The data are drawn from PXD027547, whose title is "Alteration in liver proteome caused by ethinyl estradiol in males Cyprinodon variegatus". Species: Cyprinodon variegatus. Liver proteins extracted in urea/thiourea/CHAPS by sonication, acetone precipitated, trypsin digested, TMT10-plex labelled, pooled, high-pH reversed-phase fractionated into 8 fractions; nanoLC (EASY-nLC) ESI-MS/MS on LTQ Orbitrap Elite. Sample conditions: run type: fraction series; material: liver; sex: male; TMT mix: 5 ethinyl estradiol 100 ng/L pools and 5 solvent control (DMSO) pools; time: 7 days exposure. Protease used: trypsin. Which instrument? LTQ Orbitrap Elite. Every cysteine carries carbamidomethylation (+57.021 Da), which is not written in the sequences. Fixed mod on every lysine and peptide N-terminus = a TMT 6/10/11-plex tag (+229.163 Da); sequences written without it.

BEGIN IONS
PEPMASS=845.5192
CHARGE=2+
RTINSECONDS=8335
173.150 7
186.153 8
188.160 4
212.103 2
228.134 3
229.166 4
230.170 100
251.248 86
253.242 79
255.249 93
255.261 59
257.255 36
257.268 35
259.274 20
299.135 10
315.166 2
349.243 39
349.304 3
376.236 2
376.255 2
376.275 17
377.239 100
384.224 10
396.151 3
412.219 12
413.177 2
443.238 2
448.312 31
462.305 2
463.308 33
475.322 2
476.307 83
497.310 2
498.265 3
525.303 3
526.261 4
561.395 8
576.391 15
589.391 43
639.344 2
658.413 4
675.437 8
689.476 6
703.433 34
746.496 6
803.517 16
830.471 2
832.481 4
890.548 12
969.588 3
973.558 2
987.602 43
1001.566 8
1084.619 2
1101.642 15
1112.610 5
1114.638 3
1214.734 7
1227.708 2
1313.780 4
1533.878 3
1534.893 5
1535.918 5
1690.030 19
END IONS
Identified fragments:
y1 +K	376.275
y2 +S	463.308
y3 +I	576.391
y4 +L	689.476
y5 +G	746.496
y6 +G	803.517
y7 +S	890.548
y8 +P	987.602
y9 +N	1101.642
y10 +I	1214.734
b1 +F	377.239
b2 +V	476.307
b3 +I	589.391
b4 +N	703.433
b8	1001.566
b9 +L	1114.638
y8-H2O	969.588
y9-NH3	1084.619
a1	349.243
a2	448.312
a3	561.395
a4	675.437
precursor	1690.030
internal-NP	212.103
internal-IN	228.134
internal-NPS	299.135
internal-SGGL	315.166
internal-INPS	412.219
internal-PSGGLI	525.303
cleaved tag	230.170
Candidate: FVINPSGGLISK
Chance of being right: 99%
Competing matches: none
Theoretical neutral mass: 1689.0231 Da
Precursor mass error: +0.4 ppm
Cleavages seen: 11 of 11
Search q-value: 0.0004
From protein: Sterol carrier protein 2 (A0A3Q2CYW3)
Location: 334-345
Organism: Cyprinodon variegatus
Measured neutral mass: 1689.024 Da
Stretches of unproven order: none